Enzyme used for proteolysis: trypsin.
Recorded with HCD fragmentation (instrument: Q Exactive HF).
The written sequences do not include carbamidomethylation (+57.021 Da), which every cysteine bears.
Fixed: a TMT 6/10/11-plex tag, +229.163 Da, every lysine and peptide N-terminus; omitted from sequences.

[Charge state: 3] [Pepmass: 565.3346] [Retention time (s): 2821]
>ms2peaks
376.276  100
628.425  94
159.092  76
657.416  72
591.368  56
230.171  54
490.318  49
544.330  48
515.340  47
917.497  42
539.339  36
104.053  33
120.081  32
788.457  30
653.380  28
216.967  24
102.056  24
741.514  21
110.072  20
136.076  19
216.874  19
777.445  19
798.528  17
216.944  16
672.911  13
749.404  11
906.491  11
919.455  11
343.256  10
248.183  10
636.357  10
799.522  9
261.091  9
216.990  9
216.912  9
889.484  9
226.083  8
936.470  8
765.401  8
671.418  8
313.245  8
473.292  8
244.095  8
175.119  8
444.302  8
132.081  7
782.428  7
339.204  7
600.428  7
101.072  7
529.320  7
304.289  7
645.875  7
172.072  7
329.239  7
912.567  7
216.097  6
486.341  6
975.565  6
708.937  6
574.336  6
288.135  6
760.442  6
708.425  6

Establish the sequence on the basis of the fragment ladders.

Precursor record: m/z 565.3346 | charge 3+ | neutral mass 1692.982 Da.

y series | from C-terminus | start H2O + H+ (19.018):
y1 376.276: +357.258 = K(+229.16)
y2 539.339: +163.063 = Y
y3 653.380: +114.041 = N
y4 782.428: +129.048 = E
Subtracting the last y ion from MH+: 911.56 = a gap, left open

b series, N-terminal residue first, counted from a proton (1.007):
b1 343.256: +342.249 = L/I with the terminal +229.16
b2 444.302: +101.046 = T
b3 515.340: +71.038 = A
b4 628.425: +113.085 = L/I
b5 741.514: +113.089 = L/I
b6 798.528: +57.014 = G
b7 912.567: +114.039 = N

Sequence matched: LTALLGNENYK (theoretical mass 1692.982 Da). The steps do not tell L from I, so the letters chosen there are not shown by the ladders.

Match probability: 99%
Fragment ions:
102.056 E immonium
136.076 Y immonium
230.171 cleaved tag
343.256 b1
376.276 y1
444.302 b2
515.340 b3
539.339 y2
600.428 a4
628.425 b4
636.357 y3-NH3
653.380 y3
741.514 b5
765.401 y4-NH3
782.428 y4
798.528 b6
912.567 b7
936.470 y6-NH3
Probable second peptide in the scan: VSQLMEWTNK, 3+, precursor 565.32. Ions: y2 490.318, b3 544.330, y3 591.368, b4 657.416, y4 777.445, b5 788.457, y5 906.491, b6 917.497